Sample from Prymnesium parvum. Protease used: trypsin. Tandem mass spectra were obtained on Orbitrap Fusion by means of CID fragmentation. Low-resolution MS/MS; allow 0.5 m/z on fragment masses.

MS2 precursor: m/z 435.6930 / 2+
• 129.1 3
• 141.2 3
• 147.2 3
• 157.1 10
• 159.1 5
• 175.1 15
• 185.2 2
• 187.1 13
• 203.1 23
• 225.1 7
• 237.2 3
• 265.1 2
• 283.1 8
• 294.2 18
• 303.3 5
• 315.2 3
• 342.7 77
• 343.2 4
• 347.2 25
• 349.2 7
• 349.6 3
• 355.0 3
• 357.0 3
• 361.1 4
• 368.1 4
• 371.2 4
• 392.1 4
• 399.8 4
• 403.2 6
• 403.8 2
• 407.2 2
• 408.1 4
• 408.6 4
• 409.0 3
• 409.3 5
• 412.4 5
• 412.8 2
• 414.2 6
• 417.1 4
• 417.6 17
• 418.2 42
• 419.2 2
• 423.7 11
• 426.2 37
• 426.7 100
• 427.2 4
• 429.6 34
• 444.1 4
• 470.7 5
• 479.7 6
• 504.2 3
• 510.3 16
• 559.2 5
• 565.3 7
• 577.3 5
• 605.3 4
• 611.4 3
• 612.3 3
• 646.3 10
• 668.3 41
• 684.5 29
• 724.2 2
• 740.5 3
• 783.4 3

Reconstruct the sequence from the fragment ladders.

With a charge of 2+, the precursor at m/z 435.6930 amounts to 869.371 Da as a neutral molecule.

y series read C-terminus first; origin at water plus a proton (19.018):
y1 147.2: +128.2 = K/Q
y2 294.2: +147.0 = F
y3 409.3: +115.1 = D
y4 510.3: +101.0 = T
y5 611.4: +101.1 = T
y6 668.3: +56.9 = G
y7 783.4: +115.1 = D
Subtracting the last y ion from MH+: 87.0 = S

Series: b; read from: N-terminus; start: a proton (1.007):
b2 203.1: +202.1 = maybe A + M, or D + S, or T + T; order not shown
b4 361.1: +158.0 = maybe A + S, or G + T; order not shown
b6 577.3: +216.2 = maybe D + T, or E + S; order not shown
b7 724.2: +146.9 = F
MH+ minus water minus the last b ion: 128.2 = K/Q

SDGTTDFK matches; calculated mass 869.377 Da. These steps cannot tell K from Q.

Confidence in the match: 99%
Fragment annotation: 129.1 [y1-H2O] | 147.2 [y1] | 175.1 [a2] | 185.2 [b2-H2O] | 203.1 [b2] | 294.2 [y2] | 343.2 [b4-H2O] | 361.1 [b4] | 409.3 [y3] | 426.7 [precursor-H2O(2+)] | 444.1 [b5-H2O] | 510.3 [y4] | 559.2 [b6-H2O] | 577.3 [b6] | 611.4 [y5] | 668.3 [y6] | 724.2 [b7] | 783.4 [y7]